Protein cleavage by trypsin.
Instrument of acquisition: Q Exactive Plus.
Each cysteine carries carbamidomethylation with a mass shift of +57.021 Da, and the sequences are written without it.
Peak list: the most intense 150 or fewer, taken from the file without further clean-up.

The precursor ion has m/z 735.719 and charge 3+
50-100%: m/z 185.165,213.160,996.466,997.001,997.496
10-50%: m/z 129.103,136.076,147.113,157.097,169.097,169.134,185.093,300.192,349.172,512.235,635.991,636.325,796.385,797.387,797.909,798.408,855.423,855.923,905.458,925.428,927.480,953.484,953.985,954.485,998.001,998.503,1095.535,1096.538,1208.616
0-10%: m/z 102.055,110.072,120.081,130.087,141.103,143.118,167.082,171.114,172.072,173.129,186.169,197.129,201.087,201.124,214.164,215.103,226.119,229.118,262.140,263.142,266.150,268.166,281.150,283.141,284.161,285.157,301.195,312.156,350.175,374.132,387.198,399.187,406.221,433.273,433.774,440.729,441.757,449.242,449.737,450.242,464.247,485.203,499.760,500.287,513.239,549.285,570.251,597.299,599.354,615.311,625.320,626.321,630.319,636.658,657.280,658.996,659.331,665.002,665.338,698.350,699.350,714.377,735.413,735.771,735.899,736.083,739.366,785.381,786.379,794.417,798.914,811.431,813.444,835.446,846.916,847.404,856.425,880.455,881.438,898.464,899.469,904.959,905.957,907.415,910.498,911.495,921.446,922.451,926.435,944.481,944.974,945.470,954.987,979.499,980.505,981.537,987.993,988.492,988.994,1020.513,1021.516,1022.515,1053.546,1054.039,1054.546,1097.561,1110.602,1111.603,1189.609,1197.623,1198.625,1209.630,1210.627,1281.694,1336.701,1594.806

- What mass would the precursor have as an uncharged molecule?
  (m/z − 1.00728) × 3 = 2204.135 Da.

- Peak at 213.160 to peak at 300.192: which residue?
  A difference of 87.032 is observed; it matches serine (S), residue mass 87.032.

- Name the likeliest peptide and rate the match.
  VLSPVDSGNKLVAEGNLYSDK
Reliability: very high

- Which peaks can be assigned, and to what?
  147.113 (y1) | 262.140 (y2) | 349.172 (y3) | 512.235 (y4) | 625.320 (y5) | 739.366 (y6) | 796.385 (y7) | 925.428 (y8) | 996.466 (y9) | 1095.535 (y10) | 1208.616 (y11) | 1594.806 (y15) | 797.909 (y15++) | 855.423 (y16++) | 904.959 (y17++) | 953.484 (y18++) | 635.991 (y18+++) | 997.001 (y19++) | 665.002 (y19+++) | 1053.546 (y20++) | 213.160 (b2) | 300.192 (b3) | 129.103 (y1-H2O) | 130.087 (y1-NH3) | 907.415 (y8-H2O) | 846.916 (y16-NH3++) | 944.481 (y18-H2O++) | 944.974 (y18-NH3++) | 987.993 (y19-H2O++) | 988.492 (y19-NH3++) | 980.505 (b10-NH3) | 1021.516 (b20-NH3++) | 185.165 (a2) | 143.118 (int VA-CO) | 157.097 (int SP-CO) | 167.082 (int SP-H2O) | 169.134 (int PV-CO) | 171.114 (int VA) | 172.072 (int GN) | 173.129 (int LS-CO) | 185.093 (int SP) | 197.129 (int PV) | 201.087 (int AE) | 201.124 (int LS) | 215.103 (int VD) | 266.150 (int SPV-H2O) | 284.161 (int SPV) | 285.157 (int GNL) | 312.156 (int PVD) | 374.132 (int DSGN) | 387.198 (int SGNK) | 399.187 (int SPVD) | 570.251 (int PVDSGN) | 102.055 (imm. E) | 136.076 (imm. Y) | 186.169 (a2 isotope) | 214.164 (b2 isotope) | 263.142 (y2 isotope) | 301.195 (b3 isotope) | 350.175 (y3 isotope) | 513.239 (y4 isotope) | 626.321 (y5 isotope) | 636.325 (y18+++ isotope) | 636.658 (y18+++ 2nd isotope) | 665.338 (y19+++ isotope) | 797.387 (y7 isotope) | 798.408 (y15++ isotope) | 798.914 (y15++ 2nd isotope) | 855.923 (y16++ isotope) | 856.425 (y16++ 2nd isotope) | 905.458 (y17++ isotope) | 905.957 (y17++ 2nd isotope) | 926.435 (y8 isotope) | 945.470 (y18-NH3++ isotope) | 953.985 (y18++ isotope) | 954.485 (y18++ 2nd isotope) | 954.987 (y18++ 3rd isotope) | 988.994 (y19-NH3++ isotope) | 997.496 (y19++ isotope) | 998.001 (y19++ 2nd isotope) | 998.503 (y19++ 3rd isotope) | 1054.039 (y20++ isotope) | 1054.546 (y20++ 2nd isotope) | 1096.538 (y10 isotope)